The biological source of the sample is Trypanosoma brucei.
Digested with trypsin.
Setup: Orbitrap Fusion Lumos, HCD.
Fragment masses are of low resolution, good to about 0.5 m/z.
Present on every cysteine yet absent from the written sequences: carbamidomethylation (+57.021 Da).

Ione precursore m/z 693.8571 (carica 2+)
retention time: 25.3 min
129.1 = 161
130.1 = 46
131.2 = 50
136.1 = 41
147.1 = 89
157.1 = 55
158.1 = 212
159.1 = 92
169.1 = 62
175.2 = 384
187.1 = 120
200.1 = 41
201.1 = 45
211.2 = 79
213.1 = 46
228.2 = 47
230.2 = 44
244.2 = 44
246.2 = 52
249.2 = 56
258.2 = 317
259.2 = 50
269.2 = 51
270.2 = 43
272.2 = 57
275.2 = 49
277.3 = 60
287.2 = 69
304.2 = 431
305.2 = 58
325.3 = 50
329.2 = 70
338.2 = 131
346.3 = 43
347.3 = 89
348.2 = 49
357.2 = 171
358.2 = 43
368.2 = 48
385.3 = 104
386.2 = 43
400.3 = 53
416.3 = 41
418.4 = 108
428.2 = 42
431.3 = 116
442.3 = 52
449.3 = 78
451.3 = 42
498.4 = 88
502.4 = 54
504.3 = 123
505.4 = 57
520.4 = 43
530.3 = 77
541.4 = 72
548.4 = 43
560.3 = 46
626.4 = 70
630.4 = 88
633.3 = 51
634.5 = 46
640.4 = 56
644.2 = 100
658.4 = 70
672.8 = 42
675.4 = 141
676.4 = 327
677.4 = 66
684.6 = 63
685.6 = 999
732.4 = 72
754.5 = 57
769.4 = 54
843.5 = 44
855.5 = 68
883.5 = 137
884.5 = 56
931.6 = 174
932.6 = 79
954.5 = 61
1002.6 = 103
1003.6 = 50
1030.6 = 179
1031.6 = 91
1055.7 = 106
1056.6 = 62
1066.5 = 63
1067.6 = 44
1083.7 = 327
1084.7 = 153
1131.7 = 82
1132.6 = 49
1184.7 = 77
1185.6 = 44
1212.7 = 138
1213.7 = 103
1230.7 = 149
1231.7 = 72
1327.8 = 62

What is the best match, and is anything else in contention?
RVELQQEAEER
Confidence: 99%
Alternatives: -

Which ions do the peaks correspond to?
| m/z | ion |
|---|---|
| 129.1 | a1 |
| 157.1 | y1-H2O |
| 158.1 | y1-NH3 |
| 175.2 | y1 |
| 228.2 | a2 |
| 287.2 | y2-NH3 |
| 304.2 | y2 |
| 357.2 | a3 |
| 368.2 | b3-NH3 |
| 385.3 | b3 |
| 416.3 | y3-NH3 |
| 498.4 | b4 |
| 504.3 | y4 |
| 505.4 | y4 iso1 |
| 626.4 | b5 |
| 633.3 | y5 |
| 754.5 | b6 |
| 855.5 | a7 |
| 883.5 | b7 |
| 884.5 | b7 iso1 |
| 954.5 | b8 |
| 1002.6 | y8 |
| 1003.6 | y8 iso1 |
| 1066.5 | b9-NH3 |
| 1067.6 | b9-NH3 iso1 |
| 1083.7 | b9 |
| 1084.7 | b9 iso1 |
| 1131.7 | y9 |
| 1132.6 | y9 iso1 |
| 1184.7 | a10 |
| 1212.7 | b10 |
| 1213.7 | b10 iso1 |
| 1230.7 | y10 |
| 1231.7 | y10 iso1 |

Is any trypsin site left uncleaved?
The sequence shows 1: after R1.

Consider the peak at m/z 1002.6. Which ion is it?
The peak at m/z 1002.6 belongs to y8, i.e. the last 8 residues (LQQEAEER), charge 1+.